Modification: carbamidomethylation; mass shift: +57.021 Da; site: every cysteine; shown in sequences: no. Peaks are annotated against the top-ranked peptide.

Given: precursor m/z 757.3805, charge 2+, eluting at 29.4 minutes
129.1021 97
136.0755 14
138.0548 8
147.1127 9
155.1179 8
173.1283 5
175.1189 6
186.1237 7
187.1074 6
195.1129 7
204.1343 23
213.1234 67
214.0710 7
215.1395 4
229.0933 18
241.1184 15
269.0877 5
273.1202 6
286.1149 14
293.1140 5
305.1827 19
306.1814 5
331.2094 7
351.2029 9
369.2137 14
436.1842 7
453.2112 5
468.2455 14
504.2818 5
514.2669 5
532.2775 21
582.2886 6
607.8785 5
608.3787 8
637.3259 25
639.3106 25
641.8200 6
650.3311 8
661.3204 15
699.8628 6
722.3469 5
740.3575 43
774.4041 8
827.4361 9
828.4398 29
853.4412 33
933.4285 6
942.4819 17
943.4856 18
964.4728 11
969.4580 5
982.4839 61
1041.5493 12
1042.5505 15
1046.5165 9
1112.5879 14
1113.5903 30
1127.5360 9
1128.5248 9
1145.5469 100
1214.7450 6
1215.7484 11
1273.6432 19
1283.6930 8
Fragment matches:
147.11 → y1 +K
204.13 → y2 +G
305.18 → y3 +T
468.25 → y4 +Y
582.29 → y5 +N
639.31 → y6 +G
740.36 → y7 +T
853.44 → y8 +I
982.48 → y9 +E
1145.55 → y10 +Y
1273.64 → y11 +K
637.33 → y11++
241.12 → b2 +[Delta:H(2)C(2)]-DV
369.21 → b3 +K
532.28 → b4 +Y
661.32 → b5 +E
774.40 → b6 +I
1046.52 → b9 +TGN
129.10 → y1-H2O
186.12 → y2-H2O
187.11 → y2-NH3
722.35 → y7-H2O
964.47 → y9-H2O
1127.54 → y10-H2O
1128.52 → y10-NH3
351.20 → b3-H2O
514.27 → b4-H2O
213.12 → a2
504.28 → a4
215.14 → int(IT)
273.12 → int(TGN)
293.11 → int(YE)
436.18 → int(TGNY)
136.08 → Y immonium
Candidate sequences: {"[Delta:H(2)C(2)]-DVKYEITGNYTGK": "strong, 85%"}
PTMs: an acetaldehyde adduct on the N-terminus
Matched intensity: 70%
Cleavages seen: 11 of 12
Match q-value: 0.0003
Neutral mass: 1512.746 Da
Stretches of unproven order: D1-V2

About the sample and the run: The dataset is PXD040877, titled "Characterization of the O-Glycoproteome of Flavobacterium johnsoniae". Sampled organism(s): Flavobacterium johnsoniae UW101. Recorded for this sample: strain: UW101; extract: SDS-PAGE gel bands, trypsin digest. Proteins were digested with trypsin. Instrument: Orbitrap Fusion Lumos.